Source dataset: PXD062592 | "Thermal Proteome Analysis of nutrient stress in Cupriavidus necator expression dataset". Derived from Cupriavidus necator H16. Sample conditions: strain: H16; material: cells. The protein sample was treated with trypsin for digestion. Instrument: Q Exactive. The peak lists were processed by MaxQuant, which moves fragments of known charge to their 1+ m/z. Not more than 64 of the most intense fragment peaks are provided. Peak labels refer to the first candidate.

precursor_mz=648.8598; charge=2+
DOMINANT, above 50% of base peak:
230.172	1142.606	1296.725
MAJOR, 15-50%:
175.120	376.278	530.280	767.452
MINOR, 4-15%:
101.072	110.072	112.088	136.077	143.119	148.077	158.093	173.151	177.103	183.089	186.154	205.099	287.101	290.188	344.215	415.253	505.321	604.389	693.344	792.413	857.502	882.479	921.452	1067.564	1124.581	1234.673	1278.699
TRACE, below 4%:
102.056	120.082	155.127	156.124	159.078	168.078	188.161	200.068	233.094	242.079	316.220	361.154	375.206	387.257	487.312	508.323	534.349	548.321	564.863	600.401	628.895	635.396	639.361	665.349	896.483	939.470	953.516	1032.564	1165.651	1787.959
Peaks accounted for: 102.056 Imm-E | 136.077 Imm-Y | 230.172 intact tag | 316.220 a1 | 344.215 b1 | 376.278 y1 | 387.257 a2 | 415.253 b2 | 487.312 y2-H2O | 505.321 y2 | 530.280 b3 | 604.389 y3 | 665.349 a4 | 693.344 b4 | 767.452 y4 | 792.413 b5 | 882.479 y5 | 921.452 b6 | 953.516 y6 | 1296.725 prec
Proposed peptide: (tmt)-NADYVEK(tmt) - 0.90
Mods: a TMT 6/10/11-plex tag on the N-terminus and a TMT 6/10/11-plex tag on K7; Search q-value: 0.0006; Source protein: ATP synthase subunit alpha (atpA, Q0K5M5); Position in protein: 305-311; Neutral mass: 1295.705 Da; Specificity: one end was not made by the enzyme; Stretches of unproven order: none